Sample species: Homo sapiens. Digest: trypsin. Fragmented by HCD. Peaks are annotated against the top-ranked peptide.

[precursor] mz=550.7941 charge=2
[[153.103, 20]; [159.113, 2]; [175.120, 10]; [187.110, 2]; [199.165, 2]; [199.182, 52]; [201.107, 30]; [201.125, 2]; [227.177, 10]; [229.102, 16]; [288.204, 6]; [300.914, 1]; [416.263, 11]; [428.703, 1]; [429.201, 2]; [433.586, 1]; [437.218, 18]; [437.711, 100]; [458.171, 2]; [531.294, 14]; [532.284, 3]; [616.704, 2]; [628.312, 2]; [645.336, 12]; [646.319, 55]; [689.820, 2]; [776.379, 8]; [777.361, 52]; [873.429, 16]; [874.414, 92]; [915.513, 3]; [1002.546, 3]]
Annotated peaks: y1 +R at 175.120; y2 +I at 288.204; y3 +Q at 416.263; y4 +D at 531.294; y5 +N[Deamidated] at 646.319; y6 +M at 777.361; y7 +P at 874.414; y7^2+ at 437.711; b2 +LL at 227.177; y5-H2O at 628.312; y7-H2O^2+ at 428.703; y7-NH3^2+ at 429.201; a2 at 199.182; internal PM-CO at 201.107; internal PM at 229.102
Candidate peptides:
1) LLPMN[Deamidated]DQIR | confident, 99%
PTMs: deamidation on N5; Elemental formula: C47H81N13O15S; Monoisotopic mass: 1099.5696 Da; Protein's organism: Homo sapiens; Observed mass: 1099.574 Da